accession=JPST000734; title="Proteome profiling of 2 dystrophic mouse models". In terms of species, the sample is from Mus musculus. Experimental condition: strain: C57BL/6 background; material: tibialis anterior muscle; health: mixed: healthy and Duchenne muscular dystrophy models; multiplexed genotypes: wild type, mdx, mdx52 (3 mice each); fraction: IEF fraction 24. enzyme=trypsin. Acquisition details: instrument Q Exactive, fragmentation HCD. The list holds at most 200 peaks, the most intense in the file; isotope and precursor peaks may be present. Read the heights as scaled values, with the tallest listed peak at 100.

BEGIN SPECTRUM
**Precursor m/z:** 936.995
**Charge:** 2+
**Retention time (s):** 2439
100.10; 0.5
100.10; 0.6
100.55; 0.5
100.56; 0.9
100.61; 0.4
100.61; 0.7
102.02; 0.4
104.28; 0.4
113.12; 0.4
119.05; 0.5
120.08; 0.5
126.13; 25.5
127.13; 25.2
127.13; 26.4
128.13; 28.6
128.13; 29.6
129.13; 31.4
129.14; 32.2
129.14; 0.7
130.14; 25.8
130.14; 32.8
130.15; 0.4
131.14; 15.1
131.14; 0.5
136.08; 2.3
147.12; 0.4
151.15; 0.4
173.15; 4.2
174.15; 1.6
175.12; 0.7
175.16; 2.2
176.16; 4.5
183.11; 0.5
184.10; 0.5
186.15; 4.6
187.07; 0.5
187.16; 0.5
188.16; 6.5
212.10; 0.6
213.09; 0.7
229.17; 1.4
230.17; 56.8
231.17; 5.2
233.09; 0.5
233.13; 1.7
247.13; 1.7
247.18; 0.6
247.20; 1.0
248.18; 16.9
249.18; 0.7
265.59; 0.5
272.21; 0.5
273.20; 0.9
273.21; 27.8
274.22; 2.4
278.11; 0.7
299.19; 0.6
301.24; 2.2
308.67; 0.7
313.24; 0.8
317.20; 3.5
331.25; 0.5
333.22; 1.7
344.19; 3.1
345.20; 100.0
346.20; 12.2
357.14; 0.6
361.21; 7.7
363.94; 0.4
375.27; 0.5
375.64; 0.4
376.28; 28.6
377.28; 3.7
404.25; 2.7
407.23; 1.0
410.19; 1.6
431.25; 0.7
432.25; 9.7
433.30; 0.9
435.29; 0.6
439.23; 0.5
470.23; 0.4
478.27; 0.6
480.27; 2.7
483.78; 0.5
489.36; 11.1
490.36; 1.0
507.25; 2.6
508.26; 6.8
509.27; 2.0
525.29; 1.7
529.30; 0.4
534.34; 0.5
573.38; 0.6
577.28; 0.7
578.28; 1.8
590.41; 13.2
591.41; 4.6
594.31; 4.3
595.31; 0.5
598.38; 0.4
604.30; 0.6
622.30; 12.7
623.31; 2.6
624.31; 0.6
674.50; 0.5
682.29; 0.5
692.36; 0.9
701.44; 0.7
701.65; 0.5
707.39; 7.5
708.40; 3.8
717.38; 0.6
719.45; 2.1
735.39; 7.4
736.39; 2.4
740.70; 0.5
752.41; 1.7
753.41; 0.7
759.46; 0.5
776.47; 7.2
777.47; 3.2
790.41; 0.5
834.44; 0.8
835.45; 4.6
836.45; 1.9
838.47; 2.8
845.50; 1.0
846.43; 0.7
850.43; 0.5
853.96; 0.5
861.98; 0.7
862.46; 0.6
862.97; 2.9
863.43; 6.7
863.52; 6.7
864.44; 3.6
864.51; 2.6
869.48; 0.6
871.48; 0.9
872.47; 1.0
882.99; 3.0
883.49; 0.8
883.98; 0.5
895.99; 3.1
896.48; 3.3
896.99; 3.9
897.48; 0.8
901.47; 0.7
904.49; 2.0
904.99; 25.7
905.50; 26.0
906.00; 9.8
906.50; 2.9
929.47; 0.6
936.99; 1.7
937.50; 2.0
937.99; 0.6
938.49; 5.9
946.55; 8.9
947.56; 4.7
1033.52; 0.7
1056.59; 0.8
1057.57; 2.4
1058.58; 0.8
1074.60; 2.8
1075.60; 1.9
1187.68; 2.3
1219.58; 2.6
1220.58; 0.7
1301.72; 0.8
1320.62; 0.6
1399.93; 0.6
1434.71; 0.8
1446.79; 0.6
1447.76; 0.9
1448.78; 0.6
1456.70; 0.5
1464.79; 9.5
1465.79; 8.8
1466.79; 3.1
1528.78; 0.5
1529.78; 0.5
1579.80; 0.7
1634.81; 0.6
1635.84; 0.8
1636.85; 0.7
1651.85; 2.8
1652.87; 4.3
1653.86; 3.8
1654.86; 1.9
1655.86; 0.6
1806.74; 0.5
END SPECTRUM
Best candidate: (tmt)-N(deam)YNLQM(ox)SGETLK(tmt) (prob. 99%)
Mods: a TMT 6/10/11-plex tag on the N-terminus, deamidation on N1, oxidation on M6 and a TMT 6/10/11-plex tag on K12
Elemental formula: C75[13C]8H135N17[15N]2O27S
Bond coverage: 9 of 11
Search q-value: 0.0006
Order taken from the database: Q5-S7
Matched peaks: y1 (376.28); y2 (489.36); y3 (590.41); y4 (719.45); y5 (776.47); y11 (1528.78); b1 (345.20); b2 (508.26); b3 (622.30); b4 (735.39); y3-NH3 (573.38); y4-H2O (701.44); y6-H2O (845.50); y8-CH4SO (1074.60); y9-CH4SO (1187.68); y11-CH4SO (1464.79); b3-H2O (604.30); b4-H2O (717.38); b7-CH4SO (1033.52); b9-CH4SO (1219.58); a1 (317.20); a2 (480.27); a3 (594.31); a4 (707.39); precursor-CH4SO(2+) (904.99); precursor(2+) (936.99); int GE (187.07); int YN (278.11); immonium Y (136.08); whole tag (230.17); tag reporter (126.13); tag reporter (127.13); tag reporter (127.13); tag reporter (128.13); tag reporter (128.13); tag reporter (129.13); tag reporter (129.14); tag reporter (129.14); tag reporter (130.14); tag reporter (130.14); tag reporter (130.15); tag reporter (131.14); tag reporter (131.14); whole tag+i (231.17); b1+i (346.20); y1+i (377.28); y2+i (490.36); b2+i (509.27); y3+i (591.41); b3+i (623.31); b3+2i (624.31); a4+i (708.40); b4+i (736.39); y5+i (777.47); precursor-CH4SO(2+)+i (905.50); precursor-CH4SO(2+)+2i (906.00); precursor-CH4SO(2+)+3i (906.50); precursor(2+)+i (937.50); precursor(2+)+2i (937.99); y8-CH4SO+i (1075.60); b9-CH4SO+i (1220.58); y11-CH4SO+i (1465.79); y11-CH4SO+2i (1466.79); y11+i (1529.78)